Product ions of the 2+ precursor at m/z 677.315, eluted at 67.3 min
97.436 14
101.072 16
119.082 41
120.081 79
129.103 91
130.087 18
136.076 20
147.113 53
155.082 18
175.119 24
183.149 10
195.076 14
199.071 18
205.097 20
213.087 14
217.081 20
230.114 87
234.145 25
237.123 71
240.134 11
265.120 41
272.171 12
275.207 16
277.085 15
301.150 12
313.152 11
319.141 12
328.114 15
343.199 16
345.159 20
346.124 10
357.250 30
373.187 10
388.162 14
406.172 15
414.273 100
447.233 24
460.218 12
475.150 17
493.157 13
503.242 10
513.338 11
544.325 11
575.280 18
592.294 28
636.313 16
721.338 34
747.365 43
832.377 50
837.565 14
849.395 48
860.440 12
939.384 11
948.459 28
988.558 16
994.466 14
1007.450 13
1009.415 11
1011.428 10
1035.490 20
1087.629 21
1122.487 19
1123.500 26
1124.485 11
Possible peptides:
1. FGNSVQESGDVSK (90%)
Modifications: none; Chemical formula: C56H88N16O23; Calculated monoisotopic mass: 1352.6208 Da; Explained intensity: 37%; Cleavages seen: 8 of 12; Species: Mus musculus; Neutral mass: 1352.615 Da
Labelled peaks:
y1: 147.113
y2: 234.145
y6: 592.294
y7: 721.338
y8: 849.395
y9: 948.459
y10: 1035.490
y11++: 575.280
b2: 205.097
b3: 319.141
b4: 406.172
y1-H2O: 129.103
y1-NH3: 130.087
y8-NH3: 832.377
b4-H2O: 388.162
int. NSV: 301.150
imm Q: 101.072
imm F: 120.081

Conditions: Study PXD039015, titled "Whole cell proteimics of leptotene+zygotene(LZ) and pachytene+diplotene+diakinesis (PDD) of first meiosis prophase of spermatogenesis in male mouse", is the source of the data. Material from Mus musculus was analysed. Digestion enzyme: trypsin. Acquired on Q Exactive Plus with HCD.